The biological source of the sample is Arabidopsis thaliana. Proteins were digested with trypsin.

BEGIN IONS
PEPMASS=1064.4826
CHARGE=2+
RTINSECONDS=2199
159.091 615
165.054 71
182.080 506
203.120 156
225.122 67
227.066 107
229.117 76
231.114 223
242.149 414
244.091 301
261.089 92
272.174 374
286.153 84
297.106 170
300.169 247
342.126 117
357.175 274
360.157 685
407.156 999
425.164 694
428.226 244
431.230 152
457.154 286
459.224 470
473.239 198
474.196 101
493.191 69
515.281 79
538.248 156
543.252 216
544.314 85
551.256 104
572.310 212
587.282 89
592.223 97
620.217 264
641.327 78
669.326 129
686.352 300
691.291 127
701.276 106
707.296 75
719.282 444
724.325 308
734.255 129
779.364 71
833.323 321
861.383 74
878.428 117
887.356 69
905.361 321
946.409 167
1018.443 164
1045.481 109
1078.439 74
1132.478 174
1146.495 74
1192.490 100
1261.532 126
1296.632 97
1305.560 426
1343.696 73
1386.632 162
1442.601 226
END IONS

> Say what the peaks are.
mz,ion
182.080,y1 +Y
297.106,y2 +D
425.164,y3 +Q
538.248,y4 +I
724.325,y5 +W
1442.601,y11
231.114,b2 +VM
360.157,b3 +E
459.224,b4 +V
572.310,b5 +I
686.352,b6 +N
1305.560,b11
407.156,y3-H2O
707.296,y5-NH3
669.326,b6-NH3
203.120,a2
431.230,a4
544.314,a5
229.117,internal EV
242.149,internal IQ
244.091,internal QD
261.089,internal ME
272.174,internal WI-CO
286.153,internal VW
300.169,internal WI
342.126,internal PED
357.175,internal IQD
428.226,internal WIQ
457.154,internal PEDD
473.239,internal MEVI
493.191,internal DDYV
543.252,internal WIQD
620.217,internal PEDDY
719.282,internal PEDDYV
159.091,imm. W

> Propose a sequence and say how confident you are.
VMEVINPEDDYVWIQDY
Reliability: secure, 99%

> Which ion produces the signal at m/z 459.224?
The ion b4 accounts for m/z 459.224: the first 4 residues (VMEV), charge 1+.

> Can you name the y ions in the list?
y1, y2, y3, y4, y5 and y11.

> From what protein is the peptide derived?
Probable alpha,alpha-trehalose-phosphate synthase [UDP-forming] 8 (TPS8, Q0WUI9), residues 189 to 205; the same sequence is also encoded elsewhere (other genes: 3).

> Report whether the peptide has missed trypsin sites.
There are none.